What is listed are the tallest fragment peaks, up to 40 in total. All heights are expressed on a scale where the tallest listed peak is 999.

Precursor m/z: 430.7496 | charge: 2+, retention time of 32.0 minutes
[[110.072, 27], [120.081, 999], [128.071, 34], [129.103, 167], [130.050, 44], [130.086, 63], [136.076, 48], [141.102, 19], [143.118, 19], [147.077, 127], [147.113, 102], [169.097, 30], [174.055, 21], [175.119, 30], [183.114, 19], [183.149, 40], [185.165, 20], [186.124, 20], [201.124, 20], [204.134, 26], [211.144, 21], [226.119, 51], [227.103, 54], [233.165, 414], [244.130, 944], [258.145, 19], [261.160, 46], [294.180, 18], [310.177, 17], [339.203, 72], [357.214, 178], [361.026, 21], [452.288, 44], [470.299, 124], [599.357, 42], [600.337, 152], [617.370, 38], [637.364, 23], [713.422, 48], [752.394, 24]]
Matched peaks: 120.081 is immonium F | 130.050 is y(1)-17 | 147.077 is y(1) | 183.149 is internal-LP-28 | 211.144 is internal-LP | 226.119 is y(2)-18 | 227.103 is y(2)-17 | 233.165 is a(2) | 244.130 is y(2) | 261.160 is b(2) | 339.203 is y(3)-18 | 357.214 is y(3) | 470.299 is internal-LDKL | 599.357 is b(5)-18 | 600.337 is y(5) | 617.370 is b(5) | 713.422 is y(6)
Assignment: FLDKLPQ
Conf.: near certain
PTMs: none
Elemental formula: C41H65N9O11
Theoretical neutral mass: 859.4804 Da
Precursor error: +5.0 ppm
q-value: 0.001
Protein match: Stimulator of interferon genes protein (STING1, Q86WV6)
Specificity: one end was not made by the enzyme
Order taken from the database: D3-K4

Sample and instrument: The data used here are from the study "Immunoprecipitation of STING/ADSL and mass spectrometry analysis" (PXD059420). The material is from Homo sapiens. Recorded for this sample: strain: BT-549; material: cells; genotype: Flag-STING expression; treatment: anti-Flag immunoprecipitation. Cleaved with trypsin. Peptides were fragmented with HCD and the spectra were recorded on LTQ Orbitrap Elite.